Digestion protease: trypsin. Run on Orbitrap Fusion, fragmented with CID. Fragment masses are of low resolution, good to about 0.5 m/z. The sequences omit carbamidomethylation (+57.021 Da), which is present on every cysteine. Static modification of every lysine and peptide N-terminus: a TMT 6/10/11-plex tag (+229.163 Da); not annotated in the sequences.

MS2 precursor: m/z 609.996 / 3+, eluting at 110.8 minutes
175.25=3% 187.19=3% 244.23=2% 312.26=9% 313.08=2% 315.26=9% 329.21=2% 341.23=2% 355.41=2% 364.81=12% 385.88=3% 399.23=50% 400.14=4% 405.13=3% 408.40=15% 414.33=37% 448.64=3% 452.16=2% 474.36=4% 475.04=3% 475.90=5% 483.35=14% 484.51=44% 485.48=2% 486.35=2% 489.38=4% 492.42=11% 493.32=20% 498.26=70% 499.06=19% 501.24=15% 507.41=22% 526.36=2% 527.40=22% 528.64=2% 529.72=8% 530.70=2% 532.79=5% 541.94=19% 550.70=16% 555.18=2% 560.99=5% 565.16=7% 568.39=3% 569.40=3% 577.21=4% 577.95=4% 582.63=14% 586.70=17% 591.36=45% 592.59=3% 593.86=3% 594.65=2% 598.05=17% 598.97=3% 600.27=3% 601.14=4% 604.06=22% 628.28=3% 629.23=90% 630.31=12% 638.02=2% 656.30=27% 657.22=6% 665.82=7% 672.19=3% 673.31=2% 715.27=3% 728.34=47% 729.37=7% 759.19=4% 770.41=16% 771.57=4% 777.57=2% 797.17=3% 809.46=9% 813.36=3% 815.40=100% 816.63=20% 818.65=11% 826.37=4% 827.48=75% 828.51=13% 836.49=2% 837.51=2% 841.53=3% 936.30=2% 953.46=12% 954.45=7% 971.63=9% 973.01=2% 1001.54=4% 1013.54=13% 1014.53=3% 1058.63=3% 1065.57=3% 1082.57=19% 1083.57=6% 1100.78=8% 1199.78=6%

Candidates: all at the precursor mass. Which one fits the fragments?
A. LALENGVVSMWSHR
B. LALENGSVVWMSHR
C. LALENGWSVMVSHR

Best fit: C
The counts of b and y ions that match are 14 for A, 17 for B and 23 for C.

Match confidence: 99%
Assignments:
- 312.26: y2
- 399.23: y3
- 498.26: y4
- 629.23: y5
- 728.34: y6
- 364.81: y6(2+)
- 815.40: y7
- 408.40: y7(2+)
- 1001.54: y8
- 501.24: y8(2+)
- 1058.63: y9
- 529.72: y9(2+)
- 586.70: y10(2+)
- 414.33: b2
- 527.40: b3
- 656.30: b4
- 770.41: b5
- 1013.54: b7
- 507.41: b7(2+)
- 550.70: b8(2+)
- 1199.78: b9
- 600.27: b9(2+)
- 665.82: b10(2+)
- 492.42: y8-H2O(2+)
- 809.46: b6-H2O
- 1082.57: b8-H2O
- 541.94: b8-H2O(2+)
- 591.36: b9-H2O(2+)
- 818.65: b13-H2O(2+)
- 315.26: a1 or y5(2+)
- 827.48: b6 or b13(2+)
- 604.06: p-H2O(3+)
- 400.14: y3 isotope
- 499.06: y4 isotope
- 630.31: y5 isotope
- 657.22: b4 isotope
- 729.37: y6 isotope
- 771.57: b5 isotope
- 1014.53: b7 isotope